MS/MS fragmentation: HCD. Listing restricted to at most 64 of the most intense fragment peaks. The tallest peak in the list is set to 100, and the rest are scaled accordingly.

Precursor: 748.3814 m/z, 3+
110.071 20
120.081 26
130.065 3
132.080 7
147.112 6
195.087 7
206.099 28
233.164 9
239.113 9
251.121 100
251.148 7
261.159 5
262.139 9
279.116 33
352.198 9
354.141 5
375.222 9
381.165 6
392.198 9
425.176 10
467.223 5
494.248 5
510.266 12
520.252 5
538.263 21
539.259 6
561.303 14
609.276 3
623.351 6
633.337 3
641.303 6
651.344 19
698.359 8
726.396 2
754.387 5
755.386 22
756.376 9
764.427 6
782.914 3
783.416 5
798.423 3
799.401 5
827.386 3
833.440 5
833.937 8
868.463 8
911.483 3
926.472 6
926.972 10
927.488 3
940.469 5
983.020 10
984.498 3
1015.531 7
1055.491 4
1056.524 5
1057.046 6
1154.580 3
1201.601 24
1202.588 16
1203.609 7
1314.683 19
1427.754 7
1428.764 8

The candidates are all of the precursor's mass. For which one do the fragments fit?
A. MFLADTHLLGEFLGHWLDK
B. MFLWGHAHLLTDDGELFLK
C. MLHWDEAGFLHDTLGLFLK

A
The b and y ions that match come to 17 for A, 6 for B and 1 for C.

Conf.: firm
Peak assignments:
147.11,y1 +K
262.14,y2 +D
375.22,y3 +L
561.30,y4 +W
698.36,y5 +H
755.39,y6 +G
868.46,y7 +L
1015.53,y8 +F
1201.60,y10 +GE
1314.68,y11 +L
1427.75,y12 +L
782.91,y13++ +H
833.44,y14++ +T
926.47,y16++ +AD
983.02,y17++ +L
279.12,b2 +MF
392.20,b3 +L
251.12,a2
195.09,int(GH)
233.16,int(FL-CO)
239.11,int(TH)
251.15,int(HL)
261.16,int(FL)
352.20,int(THL)
354.14,int(DTH)
381.17,int(GHW)
425.18,int(ADTH)
467.22,int(DTHL)
494.25,int(LGHW)
110.07,H immonium
120.08,F immonium
833.94,y14++ M+1
926.97,y16++ M+1
1428.76,y12 M+1